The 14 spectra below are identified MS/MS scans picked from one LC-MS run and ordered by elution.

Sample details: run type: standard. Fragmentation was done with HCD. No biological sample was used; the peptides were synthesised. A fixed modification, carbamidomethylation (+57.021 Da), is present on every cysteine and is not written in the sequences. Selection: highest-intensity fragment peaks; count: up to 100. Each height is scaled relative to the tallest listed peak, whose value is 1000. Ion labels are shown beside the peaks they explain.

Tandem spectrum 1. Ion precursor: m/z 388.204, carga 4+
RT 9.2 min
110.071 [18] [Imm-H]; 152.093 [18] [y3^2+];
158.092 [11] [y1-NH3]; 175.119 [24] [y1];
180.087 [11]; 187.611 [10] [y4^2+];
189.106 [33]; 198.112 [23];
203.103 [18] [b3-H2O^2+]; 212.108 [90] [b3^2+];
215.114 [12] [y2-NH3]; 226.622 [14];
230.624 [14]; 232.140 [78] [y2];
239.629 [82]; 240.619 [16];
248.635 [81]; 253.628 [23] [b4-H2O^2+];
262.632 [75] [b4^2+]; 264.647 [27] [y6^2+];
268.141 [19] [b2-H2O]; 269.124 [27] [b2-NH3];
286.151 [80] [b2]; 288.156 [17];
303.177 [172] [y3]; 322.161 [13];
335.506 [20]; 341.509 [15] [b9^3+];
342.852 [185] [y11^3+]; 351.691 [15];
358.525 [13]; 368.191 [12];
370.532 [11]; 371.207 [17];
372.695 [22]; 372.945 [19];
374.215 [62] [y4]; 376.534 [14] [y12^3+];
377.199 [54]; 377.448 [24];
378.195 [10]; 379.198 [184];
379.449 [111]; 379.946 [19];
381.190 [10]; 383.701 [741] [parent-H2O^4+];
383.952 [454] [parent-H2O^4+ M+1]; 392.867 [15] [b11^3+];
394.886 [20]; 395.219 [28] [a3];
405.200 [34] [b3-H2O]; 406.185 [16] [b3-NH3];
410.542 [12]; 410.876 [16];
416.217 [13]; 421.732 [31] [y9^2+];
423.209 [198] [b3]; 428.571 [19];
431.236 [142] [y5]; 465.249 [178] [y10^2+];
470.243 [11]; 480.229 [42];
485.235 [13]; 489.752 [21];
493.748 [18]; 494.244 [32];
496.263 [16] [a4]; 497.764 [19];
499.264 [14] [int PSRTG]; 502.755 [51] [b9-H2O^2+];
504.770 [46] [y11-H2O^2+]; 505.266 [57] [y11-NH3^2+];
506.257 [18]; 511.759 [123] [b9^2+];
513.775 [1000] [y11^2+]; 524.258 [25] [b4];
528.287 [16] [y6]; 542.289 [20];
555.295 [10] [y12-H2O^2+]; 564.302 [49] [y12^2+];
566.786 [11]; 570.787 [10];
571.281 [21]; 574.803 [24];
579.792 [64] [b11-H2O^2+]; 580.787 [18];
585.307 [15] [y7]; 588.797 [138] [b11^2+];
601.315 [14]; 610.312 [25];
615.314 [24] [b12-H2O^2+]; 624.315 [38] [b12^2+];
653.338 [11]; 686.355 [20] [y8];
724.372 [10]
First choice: ERHTPSRTGPGAAGR (0.99)
Formula: C62H104N26O21
Share of listed intensity explained: 78%

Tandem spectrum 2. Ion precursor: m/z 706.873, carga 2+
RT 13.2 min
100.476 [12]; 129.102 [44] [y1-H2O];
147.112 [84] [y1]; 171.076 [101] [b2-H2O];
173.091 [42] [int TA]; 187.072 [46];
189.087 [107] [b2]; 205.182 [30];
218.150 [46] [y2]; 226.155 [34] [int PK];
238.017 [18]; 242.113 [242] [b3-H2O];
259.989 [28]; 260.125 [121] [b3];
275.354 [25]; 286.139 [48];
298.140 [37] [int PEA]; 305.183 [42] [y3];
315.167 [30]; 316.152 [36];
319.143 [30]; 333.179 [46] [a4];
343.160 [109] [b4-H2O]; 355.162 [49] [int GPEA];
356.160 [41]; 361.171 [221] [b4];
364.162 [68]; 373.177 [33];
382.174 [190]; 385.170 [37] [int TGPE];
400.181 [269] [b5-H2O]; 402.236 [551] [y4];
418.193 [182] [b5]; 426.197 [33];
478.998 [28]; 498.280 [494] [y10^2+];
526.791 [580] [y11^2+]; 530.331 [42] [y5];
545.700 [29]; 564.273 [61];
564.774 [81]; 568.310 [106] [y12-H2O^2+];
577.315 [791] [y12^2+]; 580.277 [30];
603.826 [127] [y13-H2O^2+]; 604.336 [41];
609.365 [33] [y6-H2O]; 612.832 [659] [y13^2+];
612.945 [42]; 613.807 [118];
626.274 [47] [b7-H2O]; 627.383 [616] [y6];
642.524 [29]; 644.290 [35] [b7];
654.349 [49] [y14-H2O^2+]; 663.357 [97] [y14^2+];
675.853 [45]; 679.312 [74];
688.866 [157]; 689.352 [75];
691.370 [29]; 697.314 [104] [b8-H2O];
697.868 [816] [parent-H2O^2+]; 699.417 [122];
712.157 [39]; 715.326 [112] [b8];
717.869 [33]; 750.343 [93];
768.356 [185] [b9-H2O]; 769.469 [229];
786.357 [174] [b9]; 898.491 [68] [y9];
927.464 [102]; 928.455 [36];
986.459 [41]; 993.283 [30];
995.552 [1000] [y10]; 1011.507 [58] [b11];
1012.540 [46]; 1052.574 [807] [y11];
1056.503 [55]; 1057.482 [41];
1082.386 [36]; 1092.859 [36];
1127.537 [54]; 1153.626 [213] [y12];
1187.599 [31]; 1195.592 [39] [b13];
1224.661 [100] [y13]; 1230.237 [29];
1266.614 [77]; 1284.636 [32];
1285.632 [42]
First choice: STATGPEAAPKPSAK (0.99)
Formula: C60H101N17O22
Share of listed intensity explained: 78%

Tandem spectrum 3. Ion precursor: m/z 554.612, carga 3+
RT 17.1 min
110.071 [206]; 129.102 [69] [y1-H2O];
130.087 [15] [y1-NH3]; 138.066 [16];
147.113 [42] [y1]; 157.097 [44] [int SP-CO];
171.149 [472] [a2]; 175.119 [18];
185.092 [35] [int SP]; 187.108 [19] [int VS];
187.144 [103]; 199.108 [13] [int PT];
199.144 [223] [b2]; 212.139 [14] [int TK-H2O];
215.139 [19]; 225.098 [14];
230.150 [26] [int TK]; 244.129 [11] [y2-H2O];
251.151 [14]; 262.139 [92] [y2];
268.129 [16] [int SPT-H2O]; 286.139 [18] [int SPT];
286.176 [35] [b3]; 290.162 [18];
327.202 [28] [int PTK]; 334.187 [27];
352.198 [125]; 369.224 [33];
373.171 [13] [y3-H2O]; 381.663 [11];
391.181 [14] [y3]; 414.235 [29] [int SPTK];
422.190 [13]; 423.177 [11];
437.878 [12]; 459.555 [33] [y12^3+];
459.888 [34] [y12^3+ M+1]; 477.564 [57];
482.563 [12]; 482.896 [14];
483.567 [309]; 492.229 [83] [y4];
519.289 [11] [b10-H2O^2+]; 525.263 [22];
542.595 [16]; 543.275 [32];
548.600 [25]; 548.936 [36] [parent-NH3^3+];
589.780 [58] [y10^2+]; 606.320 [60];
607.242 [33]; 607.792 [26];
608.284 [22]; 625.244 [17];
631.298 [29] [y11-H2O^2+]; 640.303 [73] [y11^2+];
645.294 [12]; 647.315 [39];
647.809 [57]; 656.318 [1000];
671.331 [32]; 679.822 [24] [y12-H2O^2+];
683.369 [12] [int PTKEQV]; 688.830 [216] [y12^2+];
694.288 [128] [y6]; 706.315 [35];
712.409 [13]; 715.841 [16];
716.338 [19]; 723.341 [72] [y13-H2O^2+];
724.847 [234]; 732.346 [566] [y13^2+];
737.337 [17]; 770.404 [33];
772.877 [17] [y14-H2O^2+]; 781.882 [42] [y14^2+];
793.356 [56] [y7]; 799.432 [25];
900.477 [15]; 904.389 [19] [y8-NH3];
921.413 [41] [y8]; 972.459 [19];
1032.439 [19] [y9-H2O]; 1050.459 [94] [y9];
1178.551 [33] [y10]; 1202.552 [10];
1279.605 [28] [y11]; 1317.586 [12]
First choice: VVSPTKEQVSDTEDK (0.99)
Formula: C69H116N18O29
Share of listed intensity explained: 51%

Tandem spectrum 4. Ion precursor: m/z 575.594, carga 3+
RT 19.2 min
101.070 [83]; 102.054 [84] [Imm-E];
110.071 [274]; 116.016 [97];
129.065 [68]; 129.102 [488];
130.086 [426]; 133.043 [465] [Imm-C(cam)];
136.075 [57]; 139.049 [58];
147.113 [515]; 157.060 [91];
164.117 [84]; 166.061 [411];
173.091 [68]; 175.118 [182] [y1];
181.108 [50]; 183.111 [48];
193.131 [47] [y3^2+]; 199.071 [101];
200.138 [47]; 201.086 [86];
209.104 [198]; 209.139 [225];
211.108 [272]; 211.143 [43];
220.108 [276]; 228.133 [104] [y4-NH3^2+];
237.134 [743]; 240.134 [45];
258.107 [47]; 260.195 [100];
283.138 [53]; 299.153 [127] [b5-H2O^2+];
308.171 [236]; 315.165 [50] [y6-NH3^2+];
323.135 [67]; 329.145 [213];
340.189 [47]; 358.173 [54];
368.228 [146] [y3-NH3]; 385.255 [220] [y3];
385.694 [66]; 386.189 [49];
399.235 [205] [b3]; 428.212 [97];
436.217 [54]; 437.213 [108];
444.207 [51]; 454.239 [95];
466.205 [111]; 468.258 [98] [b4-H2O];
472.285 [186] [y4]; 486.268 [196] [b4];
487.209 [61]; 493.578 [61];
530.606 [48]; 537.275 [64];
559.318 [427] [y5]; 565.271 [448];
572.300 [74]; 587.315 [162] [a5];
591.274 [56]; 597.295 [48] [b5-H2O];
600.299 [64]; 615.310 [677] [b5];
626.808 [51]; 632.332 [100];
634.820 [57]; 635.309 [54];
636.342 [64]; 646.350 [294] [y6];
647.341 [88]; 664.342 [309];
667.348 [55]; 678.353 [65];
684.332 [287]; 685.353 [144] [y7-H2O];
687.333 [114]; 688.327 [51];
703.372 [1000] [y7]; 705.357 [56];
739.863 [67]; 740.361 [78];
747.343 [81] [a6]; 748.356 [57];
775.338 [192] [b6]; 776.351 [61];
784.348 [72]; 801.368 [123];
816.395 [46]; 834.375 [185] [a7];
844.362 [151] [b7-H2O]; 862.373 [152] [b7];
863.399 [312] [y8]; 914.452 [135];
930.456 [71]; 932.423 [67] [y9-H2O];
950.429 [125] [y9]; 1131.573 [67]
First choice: RLESECSCGSSSPLR (0.99)
Formula: C66H113N23O27S2
Share of listed intensity explained: 40%

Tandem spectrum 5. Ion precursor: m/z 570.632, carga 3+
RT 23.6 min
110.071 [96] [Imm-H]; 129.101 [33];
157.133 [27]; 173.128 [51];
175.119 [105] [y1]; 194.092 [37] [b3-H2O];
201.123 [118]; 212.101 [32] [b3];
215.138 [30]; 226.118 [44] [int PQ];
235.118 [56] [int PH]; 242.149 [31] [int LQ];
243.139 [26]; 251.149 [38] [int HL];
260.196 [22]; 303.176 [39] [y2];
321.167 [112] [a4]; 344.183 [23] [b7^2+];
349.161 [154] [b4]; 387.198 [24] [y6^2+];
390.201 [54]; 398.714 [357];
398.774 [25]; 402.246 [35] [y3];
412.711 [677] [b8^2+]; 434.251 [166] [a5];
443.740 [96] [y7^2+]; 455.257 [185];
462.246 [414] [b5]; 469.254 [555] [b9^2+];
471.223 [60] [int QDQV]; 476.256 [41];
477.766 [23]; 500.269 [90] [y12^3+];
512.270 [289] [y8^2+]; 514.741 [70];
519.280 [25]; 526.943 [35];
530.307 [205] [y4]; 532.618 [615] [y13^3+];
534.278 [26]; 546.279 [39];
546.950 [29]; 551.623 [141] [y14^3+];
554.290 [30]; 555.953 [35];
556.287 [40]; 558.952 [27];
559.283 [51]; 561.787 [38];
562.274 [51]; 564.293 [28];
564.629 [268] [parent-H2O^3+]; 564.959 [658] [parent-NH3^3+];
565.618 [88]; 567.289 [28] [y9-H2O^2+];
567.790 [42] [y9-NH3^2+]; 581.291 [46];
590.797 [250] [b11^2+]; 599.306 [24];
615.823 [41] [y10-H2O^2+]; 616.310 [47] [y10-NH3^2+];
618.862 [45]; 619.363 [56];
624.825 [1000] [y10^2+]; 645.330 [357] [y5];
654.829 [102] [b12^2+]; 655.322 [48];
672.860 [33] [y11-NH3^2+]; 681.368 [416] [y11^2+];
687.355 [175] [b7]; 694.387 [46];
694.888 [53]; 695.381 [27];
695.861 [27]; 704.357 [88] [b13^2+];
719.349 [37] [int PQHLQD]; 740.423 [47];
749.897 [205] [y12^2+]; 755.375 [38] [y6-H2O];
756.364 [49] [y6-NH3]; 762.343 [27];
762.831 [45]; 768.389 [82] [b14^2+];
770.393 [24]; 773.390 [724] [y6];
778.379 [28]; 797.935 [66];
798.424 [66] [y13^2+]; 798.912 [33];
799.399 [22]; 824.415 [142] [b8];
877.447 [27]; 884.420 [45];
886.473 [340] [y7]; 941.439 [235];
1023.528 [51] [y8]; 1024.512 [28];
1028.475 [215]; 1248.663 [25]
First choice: GGPHLPQHLQDQVQR (0.99)
Formula: C73H116N26O22
Share of listed intensity explained: 77%

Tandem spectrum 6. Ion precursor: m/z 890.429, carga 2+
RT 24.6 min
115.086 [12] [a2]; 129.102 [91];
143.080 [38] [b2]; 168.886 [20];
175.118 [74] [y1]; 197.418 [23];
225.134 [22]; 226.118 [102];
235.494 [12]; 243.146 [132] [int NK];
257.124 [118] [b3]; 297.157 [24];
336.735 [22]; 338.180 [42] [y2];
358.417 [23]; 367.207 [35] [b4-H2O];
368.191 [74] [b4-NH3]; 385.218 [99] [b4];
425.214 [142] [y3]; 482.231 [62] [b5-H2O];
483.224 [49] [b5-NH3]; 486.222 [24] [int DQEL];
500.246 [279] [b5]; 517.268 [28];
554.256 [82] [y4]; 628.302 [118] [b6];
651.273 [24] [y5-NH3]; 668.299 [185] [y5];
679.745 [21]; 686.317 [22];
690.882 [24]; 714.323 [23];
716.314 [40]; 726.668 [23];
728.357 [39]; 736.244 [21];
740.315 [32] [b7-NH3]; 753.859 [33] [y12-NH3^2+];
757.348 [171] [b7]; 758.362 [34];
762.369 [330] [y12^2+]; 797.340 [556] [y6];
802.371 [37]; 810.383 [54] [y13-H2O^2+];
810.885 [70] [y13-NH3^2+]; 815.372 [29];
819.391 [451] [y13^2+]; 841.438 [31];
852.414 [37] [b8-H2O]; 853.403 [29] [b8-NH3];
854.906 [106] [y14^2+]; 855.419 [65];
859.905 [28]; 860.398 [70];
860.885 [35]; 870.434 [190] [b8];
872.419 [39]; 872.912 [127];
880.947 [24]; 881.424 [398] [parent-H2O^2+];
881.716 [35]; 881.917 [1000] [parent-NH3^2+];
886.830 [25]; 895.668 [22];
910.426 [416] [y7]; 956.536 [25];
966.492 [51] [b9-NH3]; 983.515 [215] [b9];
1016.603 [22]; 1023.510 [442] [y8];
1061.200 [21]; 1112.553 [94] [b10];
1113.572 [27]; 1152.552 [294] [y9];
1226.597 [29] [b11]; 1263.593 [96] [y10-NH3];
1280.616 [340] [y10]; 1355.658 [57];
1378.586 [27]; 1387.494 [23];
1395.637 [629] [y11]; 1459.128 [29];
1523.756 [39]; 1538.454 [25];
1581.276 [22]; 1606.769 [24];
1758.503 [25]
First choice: AANKDQELIENESYR (0.99)
Formula: C74H118N22O29
Share of listed intensity explained: 83%

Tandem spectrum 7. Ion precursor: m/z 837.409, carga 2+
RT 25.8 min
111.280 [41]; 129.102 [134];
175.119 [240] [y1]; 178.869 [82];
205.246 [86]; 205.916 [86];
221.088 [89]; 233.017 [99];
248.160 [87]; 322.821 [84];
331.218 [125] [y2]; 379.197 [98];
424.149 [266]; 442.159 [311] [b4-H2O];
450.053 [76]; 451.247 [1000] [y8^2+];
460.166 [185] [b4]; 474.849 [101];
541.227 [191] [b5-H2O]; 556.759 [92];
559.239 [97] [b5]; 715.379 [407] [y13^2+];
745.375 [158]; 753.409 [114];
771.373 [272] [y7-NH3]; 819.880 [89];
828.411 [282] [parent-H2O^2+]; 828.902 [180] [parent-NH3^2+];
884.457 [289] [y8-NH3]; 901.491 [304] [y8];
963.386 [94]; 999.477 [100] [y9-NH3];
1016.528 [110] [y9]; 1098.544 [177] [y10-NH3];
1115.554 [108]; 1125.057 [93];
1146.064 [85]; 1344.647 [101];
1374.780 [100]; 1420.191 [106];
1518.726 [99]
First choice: EDNTVVDIGSSPERR (0.99)
Formula: C67H112N22O28
Share of listed intensity explained: 62%

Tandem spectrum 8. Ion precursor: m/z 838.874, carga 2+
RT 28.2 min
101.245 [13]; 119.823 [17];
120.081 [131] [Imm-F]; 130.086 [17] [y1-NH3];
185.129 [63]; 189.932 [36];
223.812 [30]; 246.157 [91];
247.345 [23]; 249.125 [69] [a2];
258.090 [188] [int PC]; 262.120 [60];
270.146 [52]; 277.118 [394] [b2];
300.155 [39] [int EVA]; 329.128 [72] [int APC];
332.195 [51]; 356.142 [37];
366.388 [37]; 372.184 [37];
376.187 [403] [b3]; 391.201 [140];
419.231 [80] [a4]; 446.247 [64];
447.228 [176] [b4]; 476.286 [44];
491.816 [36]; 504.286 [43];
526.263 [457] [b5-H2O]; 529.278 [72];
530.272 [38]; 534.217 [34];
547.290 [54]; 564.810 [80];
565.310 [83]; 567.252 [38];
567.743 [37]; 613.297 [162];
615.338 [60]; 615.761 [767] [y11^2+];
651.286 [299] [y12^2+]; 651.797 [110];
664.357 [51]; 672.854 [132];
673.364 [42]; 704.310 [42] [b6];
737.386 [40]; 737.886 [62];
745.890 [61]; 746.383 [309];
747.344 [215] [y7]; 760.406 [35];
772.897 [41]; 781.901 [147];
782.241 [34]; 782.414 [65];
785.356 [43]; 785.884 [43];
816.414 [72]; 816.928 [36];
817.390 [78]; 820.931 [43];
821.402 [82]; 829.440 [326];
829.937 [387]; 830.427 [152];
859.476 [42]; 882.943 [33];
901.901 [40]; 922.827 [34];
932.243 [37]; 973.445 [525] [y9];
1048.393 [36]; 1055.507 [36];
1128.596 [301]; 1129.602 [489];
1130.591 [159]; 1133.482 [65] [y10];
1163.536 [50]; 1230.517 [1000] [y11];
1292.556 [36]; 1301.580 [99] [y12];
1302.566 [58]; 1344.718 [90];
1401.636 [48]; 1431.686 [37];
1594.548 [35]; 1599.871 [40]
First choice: FEVAPCPEPCSGAQK (0.90)
Formula: C71H109N19O24S2
Share of listed intensity explained: 48%

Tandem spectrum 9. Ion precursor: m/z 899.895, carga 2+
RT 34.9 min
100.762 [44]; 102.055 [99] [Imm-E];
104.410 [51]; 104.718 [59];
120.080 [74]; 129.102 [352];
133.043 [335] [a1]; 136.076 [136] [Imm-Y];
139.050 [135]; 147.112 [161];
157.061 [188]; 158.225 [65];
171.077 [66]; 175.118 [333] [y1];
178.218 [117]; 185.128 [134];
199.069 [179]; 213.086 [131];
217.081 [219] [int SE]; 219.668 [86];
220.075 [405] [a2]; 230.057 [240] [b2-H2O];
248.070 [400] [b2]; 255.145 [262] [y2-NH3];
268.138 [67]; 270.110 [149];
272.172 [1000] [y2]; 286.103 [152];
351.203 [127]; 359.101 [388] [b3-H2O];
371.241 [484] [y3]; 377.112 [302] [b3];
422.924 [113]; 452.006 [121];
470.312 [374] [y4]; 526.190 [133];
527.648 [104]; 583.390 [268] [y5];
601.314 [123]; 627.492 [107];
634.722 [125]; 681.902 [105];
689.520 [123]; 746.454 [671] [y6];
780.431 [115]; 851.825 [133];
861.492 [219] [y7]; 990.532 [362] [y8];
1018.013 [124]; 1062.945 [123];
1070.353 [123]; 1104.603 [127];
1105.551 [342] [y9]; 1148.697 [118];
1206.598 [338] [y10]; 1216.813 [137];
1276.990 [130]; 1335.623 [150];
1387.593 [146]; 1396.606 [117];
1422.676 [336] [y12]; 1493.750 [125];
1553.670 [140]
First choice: CSESETDEDYIVVPR (0.99)
Formula: C74H115N19O31S
Share of listed intensity explained: 59%

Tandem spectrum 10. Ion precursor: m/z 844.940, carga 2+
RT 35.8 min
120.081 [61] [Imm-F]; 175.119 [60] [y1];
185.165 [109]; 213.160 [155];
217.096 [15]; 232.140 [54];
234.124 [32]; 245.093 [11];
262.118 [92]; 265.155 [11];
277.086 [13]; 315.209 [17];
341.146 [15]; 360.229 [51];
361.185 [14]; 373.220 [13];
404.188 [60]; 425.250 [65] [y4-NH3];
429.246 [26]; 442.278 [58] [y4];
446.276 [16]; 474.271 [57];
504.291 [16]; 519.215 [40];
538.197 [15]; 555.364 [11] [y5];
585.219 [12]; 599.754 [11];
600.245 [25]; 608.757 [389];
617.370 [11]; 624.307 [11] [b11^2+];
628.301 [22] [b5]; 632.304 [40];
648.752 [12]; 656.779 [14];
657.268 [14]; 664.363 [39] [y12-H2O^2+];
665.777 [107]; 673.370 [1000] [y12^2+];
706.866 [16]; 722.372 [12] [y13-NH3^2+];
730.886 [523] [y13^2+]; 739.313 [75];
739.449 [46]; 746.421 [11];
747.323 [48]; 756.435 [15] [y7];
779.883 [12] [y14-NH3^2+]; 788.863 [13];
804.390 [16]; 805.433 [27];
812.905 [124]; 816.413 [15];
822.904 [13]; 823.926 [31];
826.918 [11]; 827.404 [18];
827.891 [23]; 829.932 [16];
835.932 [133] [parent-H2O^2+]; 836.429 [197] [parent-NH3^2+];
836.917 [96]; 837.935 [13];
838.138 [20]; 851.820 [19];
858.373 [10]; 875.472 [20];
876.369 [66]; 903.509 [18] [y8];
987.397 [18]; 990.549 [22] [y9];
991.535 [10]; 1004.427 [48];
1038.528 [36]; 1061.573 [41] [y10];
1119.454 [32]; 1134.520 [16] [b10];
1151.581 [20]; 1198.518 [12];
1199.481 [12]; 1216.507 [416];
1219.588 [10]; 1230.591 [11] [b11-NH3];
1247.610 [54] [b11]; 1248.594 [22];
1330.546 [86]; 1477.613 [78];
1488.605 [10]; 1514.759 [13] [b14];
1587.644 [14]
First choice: LDDQRASFSNLPGLR (0.99)
Formula: C72H117N23O24
Share of listed intensity explained: 44%
Likely interfering peptide: LVFNPDQEDLDGDGR, charge 2, m/z 845.39; its peaks: 213.160 = b2; 232.140 = y2; 360.229 = b3; 404.188 = y4; 474.271 = b4; 519.215 = y5; 632.304 = y6; 747.323 = y7; 876.369 = y8; 1004.427 = y9; 1119.454 = y10; 1216.507 = y11; 1330.546 = y12; 1477.613 = y13

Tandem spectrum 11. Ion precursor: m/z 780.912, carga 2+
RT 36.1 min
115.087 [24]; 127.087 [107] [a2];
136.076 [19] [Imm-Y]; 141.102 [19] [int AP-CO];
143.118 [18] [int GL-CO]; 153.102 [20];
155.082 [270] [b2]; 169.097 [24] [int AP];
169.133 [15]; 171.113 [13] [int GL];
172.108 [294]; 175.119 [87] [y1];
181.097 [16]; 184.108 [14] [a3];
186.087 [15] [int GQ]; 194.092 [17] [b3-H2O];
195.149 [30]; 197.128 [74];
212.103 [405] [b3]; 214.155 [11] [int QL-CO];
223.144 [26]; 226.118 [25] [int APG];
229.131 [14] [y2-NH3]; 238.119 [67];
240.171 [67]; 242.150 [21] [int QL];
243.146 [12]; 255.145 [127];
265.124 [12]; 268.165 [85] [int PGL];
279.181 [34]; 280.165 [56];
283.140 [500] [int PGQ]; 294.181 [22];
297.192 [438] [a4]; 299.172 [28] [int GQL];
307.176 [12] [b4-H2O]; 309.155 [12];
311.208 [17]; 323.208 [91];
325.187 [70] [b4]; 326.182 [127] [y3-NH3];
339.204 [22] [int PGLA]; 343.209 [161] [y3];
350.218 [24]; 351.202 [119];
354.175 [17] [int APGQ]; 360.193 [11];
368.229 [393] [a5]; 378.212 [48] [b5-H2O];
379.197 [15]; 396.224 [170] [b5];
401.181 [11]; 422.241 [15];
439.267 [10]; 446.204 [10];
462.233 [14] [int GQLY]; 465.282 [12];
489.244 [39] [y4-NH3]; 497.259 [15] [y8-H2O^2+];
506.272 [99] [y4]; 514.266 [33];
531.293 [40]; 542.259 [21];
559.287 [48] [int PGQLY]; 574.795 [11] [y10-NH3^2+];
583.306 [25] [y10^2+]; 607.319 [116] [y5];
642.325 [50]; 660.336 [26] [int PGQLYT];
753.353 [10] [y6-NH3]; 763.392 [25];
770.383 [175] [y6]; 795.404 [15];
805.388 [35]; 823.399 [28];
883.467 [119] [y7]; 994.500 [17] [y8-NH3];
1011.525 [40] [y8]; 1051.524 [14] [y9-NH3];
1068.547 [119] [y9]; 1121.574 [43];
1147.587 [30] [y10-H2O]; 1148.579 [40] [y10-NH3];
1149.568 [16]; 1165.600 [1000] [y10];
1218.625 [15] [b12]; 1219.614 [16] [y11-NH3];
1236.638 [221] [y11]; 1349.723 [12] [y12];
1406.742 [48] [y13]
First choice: GPGLAPGQLYTYPAR (0.99)
Formula: C72H109N19O20
Share of listed intensity explained: 78%

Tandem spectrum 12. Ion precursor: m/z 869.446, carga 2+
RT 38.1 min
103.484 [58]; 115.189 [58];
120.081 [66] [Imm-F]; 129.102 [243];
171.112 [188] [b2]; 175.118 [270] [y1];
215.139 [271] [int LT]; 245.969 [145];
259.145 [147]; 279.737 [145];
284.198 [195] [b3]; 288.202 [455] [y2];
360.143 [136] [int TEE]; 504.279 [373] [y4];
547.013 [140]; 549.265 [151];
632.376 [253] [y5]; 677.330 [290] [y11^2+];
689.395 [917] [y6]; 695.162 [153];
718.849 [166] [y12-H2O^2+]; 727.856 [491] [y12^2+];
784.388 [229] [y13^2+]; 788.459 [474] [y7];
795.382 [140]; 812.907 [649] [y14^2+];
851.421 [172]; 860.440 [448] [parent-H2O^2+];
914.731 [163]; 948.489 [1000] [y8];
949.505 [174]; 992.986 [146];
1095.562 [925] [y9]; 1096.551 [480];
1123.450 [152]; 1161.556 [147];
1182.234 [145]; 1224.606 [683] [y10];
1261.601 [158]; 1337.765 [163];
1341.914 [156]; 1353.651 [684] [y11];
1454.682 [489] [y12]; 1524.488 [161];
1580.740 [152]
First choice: IGLTEEFCVGKSELR (0.99)
Formula: C75H124N20O25S
Share of listed intensity explained: 72%

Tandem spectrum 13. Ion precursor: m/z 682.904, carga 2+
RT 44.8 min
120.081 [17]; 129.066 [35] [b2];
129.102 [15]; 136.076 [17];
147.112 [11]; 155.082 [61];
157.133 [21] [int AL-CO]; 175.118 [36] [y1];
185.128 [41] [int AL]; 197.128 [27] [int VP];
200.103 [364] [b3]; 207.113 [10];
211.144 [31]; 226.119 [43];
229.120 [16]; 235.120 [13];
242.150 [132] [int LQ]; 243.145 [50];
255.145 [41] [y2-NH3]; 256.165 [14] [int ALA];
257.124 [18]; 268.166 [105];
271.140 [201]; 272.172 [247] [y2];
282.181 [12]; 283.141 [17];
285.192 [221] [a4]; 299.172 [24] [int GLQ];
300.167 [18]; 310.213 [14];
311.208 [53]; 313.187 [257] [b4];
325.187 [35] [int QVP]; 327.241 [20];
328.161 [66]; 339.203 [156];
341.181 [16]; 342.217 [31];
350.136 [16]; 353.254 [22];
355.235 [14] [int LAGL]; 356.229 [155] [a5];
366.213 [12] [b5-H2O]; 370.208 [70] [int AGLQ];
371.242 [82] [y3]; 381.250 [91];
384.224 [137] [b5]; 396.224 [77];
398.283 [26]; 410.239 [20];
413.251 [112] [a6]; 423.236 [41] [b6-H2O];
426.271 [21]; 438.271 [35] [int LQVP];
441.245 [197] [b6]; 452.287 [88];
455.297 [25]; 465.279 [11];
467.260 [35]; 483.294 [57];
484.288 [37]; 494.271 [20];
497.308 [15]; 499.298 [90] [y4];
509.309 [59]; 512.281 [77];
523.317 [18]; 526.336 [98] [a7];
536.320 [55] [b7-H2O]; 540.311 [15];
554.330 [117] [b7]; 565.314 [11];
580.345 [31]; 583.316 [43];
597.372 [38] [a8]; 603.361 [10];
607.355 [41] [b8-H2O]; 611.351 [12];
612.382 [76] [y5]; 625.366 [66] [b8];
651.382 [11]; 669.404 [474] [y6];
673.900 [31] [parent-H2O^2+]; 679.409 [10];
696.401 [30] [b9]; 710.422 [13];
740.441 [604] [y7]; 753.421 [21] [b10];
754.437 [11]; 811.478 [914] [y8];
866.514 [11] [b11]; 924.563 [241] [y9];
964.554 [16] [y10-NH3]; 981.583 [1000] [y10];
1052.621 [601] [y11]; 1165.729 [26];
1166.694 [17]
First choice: AGALAGLAAGLQVPR (0.99)
Formula: C60H105N19O17
Share of listed intensity explained: 78%

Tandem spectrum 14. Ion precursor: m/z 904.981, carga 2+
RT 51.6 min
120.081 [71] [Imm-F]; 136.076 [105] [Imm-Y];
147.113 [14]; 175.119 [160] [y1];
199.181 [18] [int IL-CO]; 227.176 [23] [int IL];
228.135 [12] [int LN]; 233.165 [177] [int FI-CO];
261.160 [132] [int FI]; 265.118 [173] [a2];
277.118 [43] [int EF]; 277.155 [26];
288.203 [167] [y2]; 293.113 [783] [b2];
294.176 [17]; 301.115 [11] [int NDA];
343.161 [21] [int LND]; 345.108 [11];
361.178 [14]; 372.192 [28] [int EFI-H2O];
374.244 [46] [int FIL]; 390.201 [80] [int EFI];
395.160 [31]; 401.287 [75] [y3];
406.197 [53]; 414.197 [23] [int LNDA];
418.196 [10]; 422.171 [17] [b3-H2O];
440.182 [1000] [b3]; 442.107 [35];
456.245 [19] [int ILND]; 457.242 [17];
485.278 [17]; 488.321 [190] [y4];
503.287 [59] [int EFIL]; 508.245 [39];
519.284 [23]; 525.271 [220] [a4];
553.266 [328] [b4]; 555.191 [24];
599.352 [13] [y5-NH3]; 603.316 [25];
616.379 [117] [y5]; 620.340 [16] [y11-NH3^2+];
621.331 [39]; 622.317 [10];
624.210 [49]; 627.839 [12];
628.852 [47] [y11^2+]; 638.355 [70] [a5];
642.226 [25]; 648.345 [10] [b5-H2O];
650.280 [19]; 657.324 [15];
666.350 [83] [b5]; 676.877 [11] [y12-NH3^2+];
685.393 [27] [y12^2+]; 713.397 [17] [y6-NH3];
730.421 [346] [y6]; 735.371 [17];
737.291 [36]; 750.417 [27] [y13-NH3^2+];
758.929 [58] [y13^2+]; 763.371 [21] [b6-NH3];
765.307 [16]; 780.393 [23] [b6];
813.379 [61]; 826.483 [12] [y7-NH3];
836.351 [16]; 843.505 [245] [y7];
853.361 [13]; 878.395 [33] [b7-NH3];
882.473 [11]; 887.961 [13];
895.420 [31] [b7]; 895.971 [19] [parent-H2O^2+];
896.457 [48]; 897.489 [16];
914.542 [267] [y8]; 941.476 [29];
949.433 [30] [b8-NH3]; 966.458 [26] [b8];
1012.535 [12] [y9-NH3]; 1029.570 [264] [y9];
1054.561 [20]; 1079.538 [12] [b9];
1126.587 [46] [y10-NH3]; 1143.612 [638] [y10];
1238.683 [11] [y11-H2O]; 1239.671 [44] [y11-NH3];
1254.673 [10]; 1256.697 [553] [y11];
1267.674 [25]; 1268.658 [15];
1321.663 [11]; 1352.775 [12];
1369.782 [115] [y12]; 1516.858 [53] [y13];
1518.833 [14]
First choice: YEFILNDALNQSIIR (0.99)
Formula: C82H129N21O25
Share of listed intensity explained: 89%